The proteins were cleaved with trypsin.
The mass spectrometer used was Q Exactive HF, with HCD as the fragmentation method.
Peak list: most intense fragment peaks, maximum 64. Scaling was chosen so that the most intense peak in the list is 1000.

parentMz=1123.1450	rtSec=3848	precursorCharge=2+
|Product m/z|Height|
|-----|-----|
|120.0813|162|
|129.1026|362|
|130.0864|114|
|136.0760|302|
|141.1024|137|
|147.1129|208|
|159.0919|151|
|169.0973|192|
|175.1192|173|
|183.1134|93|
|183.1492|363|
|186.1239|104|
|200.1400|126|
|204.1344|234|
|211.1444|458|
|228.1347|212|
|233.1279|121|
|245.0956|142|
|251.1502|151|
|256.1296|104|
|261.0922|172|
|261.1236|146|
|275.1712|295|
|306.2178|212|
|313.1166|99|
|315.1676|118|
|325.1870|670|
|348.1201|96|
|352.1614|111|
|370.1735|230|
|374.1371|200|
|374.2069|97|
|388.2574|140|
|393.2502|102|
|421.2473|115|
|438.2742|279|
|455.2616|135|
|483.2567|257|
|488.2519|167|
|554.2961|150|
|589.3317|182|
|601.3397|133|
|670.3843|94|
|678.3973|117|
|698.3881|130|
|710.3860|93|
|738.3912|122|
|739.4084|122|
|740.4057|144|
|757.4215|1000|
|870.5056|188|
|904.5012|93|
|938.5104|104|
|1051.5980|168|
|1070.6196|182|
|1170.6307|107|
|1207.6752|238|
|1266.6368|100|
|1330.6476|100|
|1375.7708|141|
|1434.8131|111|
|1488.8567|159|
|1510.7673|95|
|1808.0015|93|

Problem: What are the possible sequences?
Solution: IPLNPYLNLHSLLPASNLAGK
Probability correct: 99%

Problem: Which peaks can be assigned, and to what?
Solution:
129.1026 → y1-H2O
130.0864 → y1-NH3
136.0760 → imm Y
141.1024 → int. PA-CO
147.1129 → y1
169.0973 → int. PA
183.1492 → a2
186.1239 → y2-H2O
200.1400 → int. LN-CO
204.1344 → y2
211.1444 → b2
228.1347 → int. LN
233.1279 → int. PY-CO
251.1502 → int. LH
256.1296 → int. PAS
261.1236 → int. PY
275.1712 → y3
306.2178 → b3-H2O
315.1676 → int. SNL
325.1870 → int. PLN
370.1735 → int. PASN
374.2069 → int. PYL
388.2574 → y4
421.2473 → b4-NH3
438.2742 → b4
483.2567 → int. PASNL
488.2519 → int. LNPY
554.2961 → int. PASNLA
589.3317 → y6
698.3881 → b6
738.3912 → int. PYLNLH
739.4084 → y8-H2O
757.4215 → y8
870.5056 → y9
904.5012 → y17++
1070.6196 → y11
1207.6752 → y12
1375.7708 → b12
1434.8131 → y14
1488.8567 → b13
1808.0015 → y17

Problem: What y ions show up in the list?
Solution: y1, y2, y3, y4, y6, y8, y9, y11, y12, y14 and y17.

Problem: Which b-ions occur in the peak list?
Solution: b2, b4, b6, b12 and b13.